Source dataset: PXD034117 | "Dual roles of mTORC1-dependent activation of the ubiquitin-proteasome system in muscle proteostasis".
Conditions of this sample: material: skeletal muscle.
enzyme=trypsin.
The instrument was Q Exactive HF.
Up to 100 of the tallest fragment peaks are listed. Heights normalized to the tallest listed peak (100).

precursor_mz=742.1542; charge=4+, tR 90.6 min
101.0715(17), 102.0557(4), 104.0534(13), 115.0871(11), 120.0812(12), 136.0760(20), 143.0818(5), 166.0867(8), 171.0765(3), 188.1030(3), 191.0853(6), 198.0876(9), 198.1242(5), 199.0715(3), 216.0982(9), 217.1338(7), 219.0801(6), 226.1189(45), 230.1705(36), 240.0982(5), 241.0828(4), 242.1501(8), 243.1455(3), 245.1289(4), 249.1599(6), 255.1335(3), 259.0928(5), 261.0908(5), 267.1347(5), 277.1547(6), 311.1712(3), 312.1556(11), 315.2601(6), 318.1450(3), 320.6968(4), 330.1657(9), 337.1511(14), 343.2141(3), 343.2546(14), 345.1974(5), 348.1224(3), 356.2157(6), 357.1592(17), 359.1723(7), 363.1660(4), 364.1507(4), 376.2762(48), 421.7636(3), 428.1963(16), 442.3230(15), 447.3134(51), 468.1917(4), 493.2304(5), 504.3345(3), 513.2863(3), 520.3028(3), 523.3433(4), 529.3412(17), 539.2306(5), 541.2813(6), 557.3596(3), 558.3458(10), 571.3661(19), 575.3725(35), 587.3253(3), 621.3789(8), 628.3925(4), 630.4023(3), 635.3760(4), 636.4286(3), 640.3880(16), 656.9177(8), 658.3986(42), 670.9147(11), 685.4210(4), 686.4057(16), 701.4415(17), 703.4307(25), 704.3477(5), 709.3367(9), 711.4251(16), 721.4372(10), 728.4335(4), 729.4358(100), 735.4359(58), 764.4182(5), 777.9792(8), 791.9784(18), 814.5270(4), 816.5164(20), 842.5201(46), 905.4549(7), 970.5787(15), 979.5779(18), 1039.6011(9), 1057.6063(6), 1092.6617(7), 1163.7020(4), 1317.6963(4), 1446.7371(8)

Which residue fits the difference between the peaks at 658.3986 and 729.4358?
The gap comes to 71.0372. The residue that fits is alanine (A), residue mass 71.0371.

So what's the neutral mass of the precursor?
Taking the proton mass 1.00728 off the m/z and then multiplying by 4 gives 2964.588 Da.

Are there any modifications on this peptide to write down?
Yes, the peptide carries a TMT 6/10/11-plex tag on the N-terminus and a TMT 6/10/11-plex tag on K22.

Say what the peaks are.
y1 at 376.28 | y2 at 447.31 | y3 at 575.37 | y4 at 703.43 | y5 at 816.52 | y6 at 979.58 | y7 at 1092.66 | y8 at 1163.70 | b1 at 343.25 | b2 at 442.32 | b3 at 571.37 | b4 at 658.40 | b5 at 729.44 | b6 at 842.52 | b7 at 970.58 | b8 at 1057.61 | b10 at 1317.70 | b11 at 1446.74 | y3-H2O at 557.36 | y3-NH3 at 558.35 | y4-H2O at 685.42 | y4-NH3 at 686.41 | b4-H2O at 640.39 | b5-H2O at 711.43 | b8-H2O at 1039.60 | a1 at 315.26 | a4 at 630.40 | a5 at 701.44 | a6 at 814.53 | internal QS-CO at 188.10 | internal SM-CO at 191.09 | internal QS-H2O at 198.09 | internal PQ-CO at 198.12 | internal QS at 216.10 | internal SM at 219.08 | internal PQ at 226.12 | internal EE-H2O at 241.08 | internal IQ at 242.15 | internal LY-CO at 249.16 | internal EE at 259.09 | internal ME at 261.09 | internal LY at 277.15 | internal SME at 348.12 | internal PQM at 357.16 | internal PQMA at 428.20 | internal PQMAL at 541.28 | internal PQMALY at 704.35 | immonium Q at 101.07 | immonium E at 102.06 | immonium M at 104.05 | immonium Y at 136.08 | tag ion at 230.17

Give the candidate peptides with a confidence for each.
[+229.1629]-LVESAIQSMEEPQMALYLQQAK[+229.1629], 0.99